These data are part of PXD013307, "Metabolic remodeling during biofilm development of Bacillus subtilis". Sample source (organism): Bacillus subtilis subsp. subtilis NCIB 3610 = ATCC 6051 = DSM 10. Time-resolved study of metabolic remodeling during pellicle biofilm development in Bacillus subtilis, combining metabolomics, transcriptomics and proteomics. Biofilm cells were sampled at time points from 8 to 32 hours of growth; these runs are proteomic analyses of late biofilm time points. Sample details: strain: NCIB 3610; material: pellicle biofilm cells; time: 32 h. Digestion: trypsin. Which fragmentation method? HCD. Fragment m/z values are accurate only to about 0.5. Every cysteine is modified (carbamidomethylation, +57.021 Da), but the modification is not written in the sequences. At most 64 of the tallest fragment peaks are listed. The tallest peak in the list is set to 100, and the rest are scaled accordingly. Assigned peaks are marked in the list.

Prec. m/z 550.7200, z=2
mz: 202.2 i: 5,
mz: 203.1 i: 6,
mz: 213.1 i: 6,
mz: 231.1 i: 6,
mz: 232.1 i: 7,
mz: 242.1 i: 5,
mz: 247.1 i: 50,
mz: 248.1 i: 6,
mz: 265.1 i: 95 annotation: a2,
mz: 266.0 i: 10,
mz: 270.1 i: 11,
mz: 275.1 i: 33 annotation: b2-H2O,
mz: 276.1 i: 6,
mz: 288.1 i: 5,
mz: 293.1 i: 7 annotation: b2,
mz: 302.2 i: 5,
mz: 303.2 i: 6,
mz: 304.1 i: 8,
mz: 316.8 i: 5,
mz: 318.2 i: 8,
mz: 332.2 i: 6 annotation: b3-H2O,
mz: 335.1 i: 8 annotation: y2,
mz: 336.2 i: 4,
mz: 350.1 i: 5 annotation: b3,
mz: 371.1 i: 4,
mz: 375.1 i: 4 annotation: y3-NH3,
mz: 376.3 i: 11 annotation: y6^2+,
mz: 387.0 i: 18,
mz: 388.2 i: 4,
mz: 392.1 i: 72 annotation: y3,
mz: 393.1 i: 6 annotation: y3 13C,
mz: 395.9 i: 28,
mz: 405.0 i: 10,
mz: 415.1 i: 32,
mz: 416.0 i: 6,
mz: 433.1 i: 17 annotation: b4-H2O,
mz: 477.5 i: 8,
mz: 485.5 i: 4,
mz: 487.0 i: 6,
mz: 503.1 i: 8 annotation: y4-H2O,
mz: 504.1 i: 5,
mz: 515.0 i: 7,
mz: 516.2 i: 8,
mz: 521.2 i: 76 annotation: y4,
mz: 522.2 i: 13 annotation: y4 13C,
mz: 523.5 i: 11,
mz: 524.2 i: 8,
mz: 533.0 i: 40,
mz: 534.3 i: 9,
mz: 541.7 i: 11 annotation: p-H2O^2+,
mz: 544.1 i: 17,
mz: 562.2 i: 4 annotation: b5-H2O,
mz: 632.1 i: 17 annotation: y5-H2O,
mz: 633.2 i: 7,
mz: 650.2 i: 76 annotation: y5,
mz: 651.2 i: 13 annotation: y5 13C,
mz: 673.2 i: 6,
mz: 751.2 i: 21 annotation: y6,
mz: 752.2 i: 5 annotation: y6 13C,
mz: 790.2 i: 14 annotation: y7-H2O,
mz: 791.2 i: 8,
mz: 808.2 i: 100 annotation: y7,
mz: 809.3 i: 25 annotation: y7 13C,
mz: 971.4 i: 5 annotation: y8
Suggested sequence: EYGTEEGCR (confidence 0.99)
Formula: C43H65N13O19S | Calculated monoisotopic mass: 1099.4240 Da | Mass error: +1.3 ppm | Cleavages seen: 7 of 8 | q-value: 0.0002 | Protein's organism: Bacillus subtilis | Measured neutral mass: 1099.425 Da | Residues the ladder does not order: C8-R9